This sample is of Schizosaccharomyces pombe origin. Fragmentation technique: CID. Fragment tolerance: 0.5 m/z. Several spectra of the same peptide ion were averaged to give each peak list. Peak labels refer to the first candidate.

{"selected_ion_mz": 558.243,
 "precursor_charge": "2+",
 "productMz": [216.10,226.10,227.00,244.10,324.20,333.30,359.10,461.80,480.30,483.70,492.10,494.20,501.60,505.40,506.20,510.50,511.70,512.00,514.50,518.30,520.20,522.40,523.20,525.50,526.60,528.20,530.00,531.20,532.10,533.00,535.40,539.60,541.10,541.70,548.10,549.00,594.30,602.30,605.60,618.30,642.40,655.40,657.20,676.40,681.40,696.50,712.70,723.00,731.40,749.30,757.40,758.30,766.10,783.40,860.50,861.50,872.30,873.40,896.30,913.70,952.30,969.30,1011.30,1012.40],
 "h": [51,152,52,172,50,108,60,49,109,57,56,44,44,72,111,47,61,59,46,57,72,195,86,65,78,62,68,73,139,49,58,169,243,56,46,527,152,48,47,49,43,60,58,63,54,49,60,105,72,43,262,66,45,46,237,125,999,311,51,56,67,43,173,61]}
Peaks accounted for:
  333.30 y2 +WK
  480.30 y3 +F
  594.30 y4 +N
  757.40 y5 +Y
  872.30 y6 +D
  244.10 b2 +NE
  359.10 b3 +D
  783.40 b6 +YNF
  226.10 b2-H2O
  618.30 b5-H2O
  952.30 b7-NH3
  216.10 a2
  494.20 a4
  549.00 prec-H2O²⁺
  758.30 y5 isotope
  873.40 y6 isotope
Best candidate: NEDYNFWK
Estimated probability: 99%
Theoretical neutral mass: 1114.4720 Da; Protein match: General negative regulator of transcription subunit 1 (not1, P87112); Protein positions: 2051-2058